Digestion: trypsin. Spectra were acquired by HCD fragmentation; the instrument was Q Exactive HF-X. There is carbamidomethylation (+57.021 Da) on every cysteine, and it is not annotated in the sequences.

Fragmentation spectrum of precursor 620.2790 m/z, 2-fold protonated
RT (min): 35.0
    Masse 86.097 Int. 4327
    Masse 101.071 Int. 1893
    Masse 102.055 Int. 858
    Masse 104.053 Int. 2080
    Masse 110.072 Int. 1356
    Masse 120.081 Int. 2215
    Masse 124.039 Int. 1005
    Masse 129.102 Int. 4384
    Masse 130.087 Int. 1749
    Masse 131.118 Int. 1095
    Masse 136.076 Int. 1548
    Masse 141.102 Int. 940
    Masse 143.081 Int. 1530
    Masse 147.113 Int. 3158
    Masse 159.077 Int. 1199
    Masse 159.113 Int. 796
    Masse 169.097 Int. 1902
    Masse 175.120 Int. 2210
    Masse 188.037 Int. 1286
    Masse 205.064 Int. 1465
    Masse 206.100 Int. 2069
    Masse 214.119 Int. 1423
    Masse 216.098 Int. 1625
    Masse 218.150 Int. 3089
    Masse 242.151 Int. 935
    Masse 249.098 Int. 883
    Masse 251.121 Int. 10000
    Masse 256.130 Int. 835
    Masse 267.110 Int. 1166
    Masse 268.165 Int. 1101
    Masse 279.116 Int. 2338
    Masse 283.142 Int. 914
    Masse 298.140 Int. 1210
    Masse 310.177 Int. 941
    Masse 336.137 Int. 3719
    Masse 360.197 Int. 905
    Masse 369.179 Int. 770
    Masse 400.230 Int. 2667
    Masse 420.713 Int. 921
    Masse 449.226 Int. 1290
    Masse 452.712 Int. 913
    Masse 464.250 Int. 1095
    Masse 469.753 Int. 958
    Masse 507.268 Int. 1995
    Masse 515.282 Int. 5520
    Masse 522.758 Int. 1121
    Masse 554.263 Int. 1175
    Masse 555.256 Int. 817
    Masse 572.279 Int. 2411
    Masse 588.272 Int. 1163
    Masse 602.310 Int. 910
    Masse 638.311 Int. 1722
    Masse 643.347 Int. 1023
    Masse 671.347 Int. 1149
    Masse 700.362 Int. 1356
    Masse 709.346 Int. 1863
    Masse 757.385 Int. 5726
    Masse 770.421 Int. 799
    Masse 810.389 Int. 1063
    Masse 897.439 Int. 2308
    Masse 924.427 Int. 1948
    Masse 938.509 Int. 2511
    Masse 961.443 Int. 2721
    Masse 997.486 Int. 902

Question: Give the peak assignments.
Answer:
y1 +K	147.113
y2 +A	218.150
y5 +PAE	515.282
y7 +GA	643.347
y8 +G	700.362
y9 +G	757.385
y10++ +M(ox)	452.712
y11 +G	961.443
b2 +MF	279.116
b3 +G	336.137
y1-H2O	129.102
y1-NH3	130.087
y10-CH4SO++	420.713
y11-CH4SO	897.439
a2	251.121
int GGAP	283.142
int PAE	298.140
int APAE	369.179
imm. E	102.055
imm. M	104.053
imm. F	120.081

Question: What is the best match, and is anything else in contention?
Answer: MFGM(ox)GGGAPAEAK 99%
Probably mixed in: VSQNTAMGFQR (2+), giving y1 175.120, y4 507.268, y5 638.311, y6 709.346, y7 810.389